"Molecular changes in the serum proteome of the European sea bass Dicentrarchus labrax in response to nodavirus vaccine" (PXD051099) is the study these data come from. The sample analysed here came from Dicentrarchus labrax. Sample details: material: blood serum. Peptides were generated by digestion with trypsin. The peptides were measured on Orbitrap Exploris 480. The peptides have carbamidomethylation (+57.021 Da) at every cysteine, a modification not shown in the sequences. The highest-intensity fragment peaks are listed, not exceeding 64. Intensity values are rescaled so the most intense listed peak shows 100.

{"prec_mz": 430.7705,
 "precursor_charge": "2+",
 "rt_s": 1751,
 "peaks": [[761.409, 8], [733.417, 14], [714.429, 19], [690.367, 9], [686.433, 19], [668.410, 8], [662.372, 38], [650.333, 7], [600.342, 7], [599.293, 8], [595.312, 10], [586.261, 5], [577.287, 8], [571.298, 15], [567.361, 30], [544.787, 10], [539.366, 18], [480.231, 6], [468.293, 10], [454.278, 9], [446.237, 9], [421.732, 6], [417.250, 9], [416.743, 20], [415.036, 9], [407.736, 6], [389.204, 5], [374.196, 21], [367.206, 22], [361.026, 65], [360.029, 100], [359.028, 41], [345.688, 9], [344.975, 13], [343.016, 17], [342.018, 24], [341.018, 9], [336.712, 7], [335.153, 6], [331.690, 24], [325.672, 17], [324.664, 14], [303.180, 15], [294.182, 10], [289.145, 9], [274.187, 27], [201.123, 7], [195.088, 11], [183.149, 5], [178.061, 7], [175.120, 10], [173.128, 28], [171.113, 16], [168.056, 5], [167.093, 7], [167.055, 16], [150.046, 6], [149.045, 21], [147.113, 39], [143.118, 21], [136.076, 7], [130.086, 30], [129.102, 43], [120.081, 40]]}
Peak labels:
| m/z | ion |
|---|---|
| 147.113 | y1 |
| 294.182 | y2 |
| 454.278 | b4 |
| 567.361 | b5 |
| 714.429 | b6 |
| 129.102 | y1-H2O |
| 130.086 | y1-NH3 |
| 539.366 | a5 |
| 686.433 | a6 |
| 120.081 | imm F |
Best candidate: RPISLFK, probability 90%
Chemical formula: C41H69N11O9
Theoretical neutral mass: 859.5280 Da
Error: -1.8 ppm
Intensity explained: 23%
Peptide ends: one end was not made by the enzyme
Stretches of unproven order: R1-S4